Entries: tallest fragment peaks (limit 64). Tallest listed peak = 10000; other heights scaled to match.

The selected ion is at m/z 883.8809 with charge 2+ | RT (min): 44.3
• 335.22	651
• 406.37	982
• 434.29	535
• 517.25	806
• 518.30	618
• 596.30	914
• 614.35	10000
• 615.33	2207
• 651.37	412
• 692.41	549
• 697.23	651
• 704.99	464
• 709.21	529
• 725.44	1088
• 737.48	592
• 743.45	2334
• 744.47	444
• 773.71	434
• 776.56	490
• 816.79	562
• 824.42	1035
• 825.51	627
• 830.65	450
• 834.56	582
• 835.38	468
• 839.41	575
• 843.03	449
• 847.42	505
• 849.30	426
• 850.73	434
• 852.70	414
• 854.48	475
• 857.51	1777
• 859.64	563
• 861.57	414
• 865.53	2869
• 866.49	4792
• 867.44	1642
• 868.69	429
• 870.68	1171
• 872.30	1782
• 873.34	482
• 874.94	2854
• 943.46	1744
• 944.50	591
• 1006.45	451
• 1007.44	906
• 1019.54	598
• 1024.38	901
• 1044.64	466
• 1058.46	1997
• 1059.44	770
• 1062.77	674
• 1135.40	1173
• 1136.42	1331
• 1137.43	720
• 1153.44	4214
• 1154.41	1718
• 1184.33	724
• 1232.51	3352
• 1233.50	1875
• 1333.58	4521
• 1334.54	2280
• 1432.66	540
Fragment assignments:
| m/z | ion |
|---|---|
| 614.35 | y6 |
| 1333.58 | y12 |
| 1153.44 | b10 |
| 1232.51 | y11 |
| 874.94 | precursor-H2O^2 |
| 743.45 | y7 |
| 1334.54 | y12+i |
| 615.33 | y6+i |
| 1058.46 | y10 |
| 872.30 | y8 |
| 943.46 | y9 |
| 1154.41 | b10+i |
| 1136.42 | b10-NH3 |
| 1135.40 | b10-H2O |
| 725.44 | y7-H2O |
| 824.42 | b7 |
| 406.37 | a4 |
| 596.30 | y6-H2O |
| 1007.44 | b9-NH3 |
| 1024.38 | b9 |
| 517.25 | y5 or b5-H2O |
| 1059.44 | y10+i |
| 1137.43 | b10-NH3+i |
| 335.22 | b3 |
| 825.51 | b7+i |
| 944.50 | y9+i |
| 692.41 | b6-NH3 |
| 1432.66 | y13 |
| 434.29 | b4 |
| 709.21 | b6 |
| 873.34 | y8+i |
| 854.48 | y8-H2O |
| 1006.45 | b9-H2O |
| 744.47 | y7+i |
Top hit: YGNVTC(pam)DAEEPGPSEK [0.75] / another sequence or form [0.25]
Neutral mass: 1765.747 Da

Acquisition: Organism(s): Magallana gigas. The sample: material: gill mitochondria; extract: phosphoprotein-enriched mitochondrial proteins. Proteins were digested with trypsin. The peptide ions were fragmented by CID. The fragment scans are low resolution (about ±0.5 m/z).